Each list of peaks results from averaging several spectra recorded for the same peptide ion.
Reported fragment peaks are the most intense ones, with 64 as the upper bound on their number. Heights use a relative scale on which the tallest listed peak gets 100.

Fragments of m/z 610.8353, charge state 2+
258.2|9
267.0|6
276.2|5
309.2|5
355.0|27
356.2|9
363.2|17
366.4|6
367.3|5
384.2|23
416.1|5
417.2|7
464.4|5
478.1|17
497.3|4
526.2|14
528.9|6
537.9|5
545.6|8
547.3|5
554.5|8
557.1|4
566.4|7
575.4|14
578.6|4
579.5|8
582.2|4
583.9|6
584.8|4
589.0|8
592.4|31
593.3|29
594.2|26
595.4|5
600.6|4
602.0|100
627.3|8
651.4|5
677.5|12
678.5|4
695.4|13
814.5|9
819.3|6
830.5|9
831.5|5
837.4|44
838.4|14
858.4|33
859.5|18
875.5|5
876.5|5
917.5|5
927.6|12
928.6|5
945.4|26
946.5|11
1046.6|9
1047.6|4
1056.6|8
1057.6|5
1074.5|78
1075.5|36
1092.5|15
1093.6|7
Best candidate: LNRPLTYSEK (very high, 99%)
PTMs: none | Chemical formula: C54H89N15O17 | Cleavages seen: 8 of 9 | From protein: Aconitate hydratase, mitochondrial (SPAC24C9.06c, O13966) | Position in protein: 66-75 | Residues the ladder does not order: P4-L5
Peak assignments: 276.2 y(2); 363.2 y(3); 384.2 b(3); 497.3 y(8)²⁺; 526.2 y(4); 554.5 y(9)²⁺; 566.4 a(5); 602.0 parent-H2O²⁺; 627.3 y(5); 695.4 b(6); 819.3 y(7)-H2O; 837.4 y(7); 838.4 y(7)+i; 858.4 b(7); 859.5 b(7)+i; 917.5 a(8); 945.4 b(8); 946.5 b(8)+i; 1056.6 b(9)-H2O; 1074.5 b(9); 1075.5 b(9)+i

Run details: The sample was sourced from Schizosaccharomyces pombe. Fragmented by CID. Fragments were measured at unit resolution, so match them within 0.5 m/z.